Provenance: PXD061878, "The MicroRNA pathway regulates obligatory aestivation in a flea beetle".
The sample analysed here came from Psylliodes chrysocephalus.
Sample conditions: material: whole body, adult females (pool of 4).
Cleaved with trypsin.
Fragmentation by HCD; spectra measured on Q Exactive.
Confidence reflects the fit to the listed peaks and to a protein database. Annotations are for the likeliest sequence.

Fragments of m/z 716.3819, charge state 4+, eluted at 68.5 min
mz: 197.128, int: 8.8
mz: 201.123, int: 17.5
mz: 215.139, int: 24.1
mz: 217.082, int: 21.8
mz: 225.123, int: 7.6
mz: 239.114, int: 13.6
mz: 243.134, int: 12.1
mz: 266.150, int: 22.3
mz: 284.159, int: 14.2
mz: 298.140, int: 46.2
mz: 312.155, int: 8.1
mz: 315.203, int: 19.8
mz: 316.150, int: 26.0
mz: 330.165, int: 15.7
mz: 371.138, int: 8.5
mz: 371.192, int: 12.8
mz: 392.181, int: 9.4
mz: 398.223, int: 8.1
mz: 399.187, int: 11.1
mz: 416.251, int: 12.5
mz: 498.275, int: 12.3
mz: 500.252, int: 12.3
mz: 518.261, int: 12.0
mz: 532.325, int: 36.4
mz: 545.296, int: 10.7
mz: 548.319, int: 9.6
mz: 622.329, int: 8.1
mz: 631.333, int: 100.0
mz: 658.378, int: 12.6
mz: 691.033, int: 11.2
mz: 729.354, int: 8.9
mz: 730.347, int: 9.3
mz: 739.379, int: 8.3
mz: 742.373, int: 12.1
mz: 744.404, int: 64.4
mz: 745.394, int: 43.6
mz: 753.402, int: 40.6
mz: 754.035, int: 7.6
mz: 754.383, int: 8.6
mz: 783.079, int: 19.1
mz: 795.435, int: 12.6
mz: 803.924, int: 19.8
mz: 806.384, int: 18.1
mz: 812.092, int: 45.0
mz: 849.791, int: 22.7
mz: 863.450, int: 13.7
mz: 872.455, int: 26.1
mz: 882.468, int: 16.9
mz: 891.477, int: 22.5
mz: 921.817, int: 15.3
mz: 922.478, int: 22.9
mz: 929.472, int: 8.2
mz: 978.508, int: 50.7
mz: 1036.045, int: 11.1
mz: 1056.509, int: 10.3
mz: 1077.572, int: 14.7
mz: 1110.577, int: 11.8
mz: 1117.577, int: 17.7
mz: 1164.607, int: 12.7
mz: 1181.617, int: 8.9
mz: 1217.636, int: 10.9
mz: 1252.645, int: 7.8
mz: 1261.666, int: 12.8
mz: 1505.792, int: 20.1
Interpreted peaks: 298.140 -> b3-H2O | 812.092 -> y23+++ | 745.394 -> y21+++ | 753.402 -> y15++ | 872.455 -> y17++ | 316.150 -> b3 | 215.139 -> int(EL-CO) | 849.791 -> y24+++ | 217.082 -> int(SE) | 1505.792 -> y15 | 803.924 -> y16++ | 315.203 -> y3 | 783.079 -> y22+++ | 1117.577 -> y21++ | 201.123 -> y2-NH3 | 882.468 -> y8 | 330.165 -> int(SEL) | 921.817 -> y26+++ | 863.450 -> y17-H2O++ | 239.114 -> int(HT) | 371.192 -> int(AADL) | 795.435 -> y7 | 658.378 -> y6 | 416.251 -> y4 | 498.275 -> y9++ | 243.134 -> int(EL) | 1110.577 -> y10 | 691.033 -> y20+++ | 1036.045 -> y20++ | 399.187 -> int(ETPA) | 1217.636 -> y23++ | 545.296 -> y5 | 392.181 -> int(LYD) | 1181.617 -> y11 | 398.223 -> y7++ | 312.155 -> int(SEL-H2O) | 1252.645 -> y12 | 225.123 -> int(EL-H2O)
Candidate: VSELSLYDLVHTPGVAADLSHIETPAK, 90%
Chemical formula: C128H204N32O42
Explained intensity: 56%
Source protein: Malate dehydrogenase, mitochondrial (PSYICH_LOCUS1346, A0A9P0CJV0)
Protein positions: 49-75
Precursor neutral mass: 2861.498 Da